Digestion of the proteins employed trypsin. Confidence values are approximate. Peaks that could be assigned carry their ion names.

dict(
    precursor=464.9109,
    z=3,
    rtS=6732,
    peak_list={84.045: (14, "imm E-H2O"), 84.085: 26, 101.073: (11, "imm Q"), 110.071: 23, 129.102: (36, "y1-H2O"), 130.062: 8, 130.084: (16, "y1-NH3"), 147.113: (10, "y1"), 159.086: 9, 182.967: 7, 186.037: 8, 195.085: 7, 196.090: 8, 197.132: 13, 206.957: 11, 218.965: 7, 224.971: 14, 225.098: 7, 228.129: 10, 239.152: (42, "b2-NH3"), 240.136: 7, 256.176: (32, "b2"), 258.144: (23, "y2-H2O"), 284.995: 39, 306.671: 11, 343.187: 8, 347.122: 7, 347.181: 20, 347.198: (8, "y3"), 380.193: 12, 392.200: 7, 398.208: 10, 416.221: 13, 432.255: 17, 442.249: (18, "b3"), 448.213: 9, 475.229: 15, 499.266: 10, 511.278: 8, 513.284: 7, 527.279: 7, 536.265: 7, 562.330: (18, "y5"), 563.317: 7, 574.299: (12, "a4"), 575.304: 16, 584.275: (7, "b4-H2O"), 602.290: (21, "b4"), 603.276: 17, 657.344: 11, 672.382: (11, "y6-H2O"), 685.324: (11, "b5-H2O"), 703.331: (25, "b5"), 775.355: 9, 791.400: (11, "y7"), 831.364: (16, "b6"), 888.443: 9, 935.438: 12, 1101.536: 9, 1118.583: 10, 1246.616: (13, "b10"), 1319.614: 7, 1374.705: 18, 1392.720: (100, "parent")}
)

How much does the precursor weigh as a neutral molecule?
1391.711 Da. Working: subtract the proton mass 1.00728 from the m/z, then multiply by 3.

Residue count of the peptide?
Length: 11 residues.

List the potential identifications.
VRWC[+57.0215]TQSKAEK, probability 99%

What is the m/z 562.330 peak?
Ion y5 is the peak at m/z 562.330: the last 5 residues (SKAEK), charge 1+.